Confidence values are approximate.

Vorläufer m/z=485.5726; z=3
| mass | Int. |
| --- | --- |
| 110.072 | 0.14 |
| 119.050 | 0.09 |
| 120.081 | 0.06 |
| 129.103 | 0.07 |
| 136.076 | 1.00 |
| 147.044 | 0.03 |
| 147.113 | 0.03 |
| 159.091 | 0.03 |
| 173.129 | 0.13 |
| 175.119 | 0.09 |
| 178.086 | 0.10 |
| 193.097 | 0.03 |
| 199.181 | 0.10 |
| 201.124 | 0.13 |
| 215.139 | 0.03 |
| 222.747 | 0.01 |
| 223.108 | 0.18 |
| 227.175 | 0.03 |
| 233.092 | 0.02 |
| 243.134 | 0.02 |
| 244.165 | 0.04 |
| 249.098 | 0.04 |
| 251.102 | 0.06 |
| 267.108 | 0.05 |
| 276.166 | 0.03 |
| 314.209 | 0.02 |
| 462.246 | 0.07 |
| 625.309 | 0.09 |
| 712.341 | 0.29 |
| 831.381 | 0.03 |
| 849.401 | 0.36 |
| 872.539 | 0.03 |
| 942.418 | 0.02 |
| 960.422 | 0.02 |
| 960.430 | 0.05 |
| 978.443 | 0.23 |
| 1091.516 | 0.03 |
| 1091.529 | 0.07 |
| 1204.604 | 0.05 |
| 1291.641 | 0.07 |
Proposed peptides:
- YSLIEHSYWTR	very high, 99%
Chemical formula: C68H95N17O19
Monoisotopic mass: 1453.6990 Da
Error: -2.1 ppm
Intensity explained: 86%
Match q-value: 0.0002
Precursor neutral mass: 1453.696 Da
Peptide ends: one end was not made by the enzyme
Order taken from the database: none
Assignments:
175.119: y1
276.166: y2
462.246: y3
625.309: y4
712.341: y5
849.401: y6
978.443: y7
1091.529: y8
1204.604: y9
1291.641: y10
251.102: b2
831.381: y6-H2O
960.430: y7-H2O
233.092: b2-H2O
223.108: a2
173.129: internal SL-CO
199.181: internal LI-CO
201.124: internal SL
215.139: internal IE-CO
227.175: internal LI
243.134: internal IE
249.098: internal EH-H2O
267.108: internal EH
314.209: internal SLI
110.072: H immonium
136.076: Y immonium
159.091: W immonium

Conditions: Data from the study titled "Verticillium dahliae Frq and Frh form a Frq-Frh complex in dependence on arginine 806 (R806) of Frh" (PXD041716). Sampled organism(s): Verticillium dahliae JR2. Sample conditions: strain: JR2; material: mycelium; medium: simulated xylem medium; time: 2 days; extract: GFP pull-down eluate. Peptides were generated by digestion with trypsin. The mass spectrometer used for acquisition was Q Exactive HF. Multiply charged fragments may be listed at their singly charged m/z, since the data were charge-deconvoluted.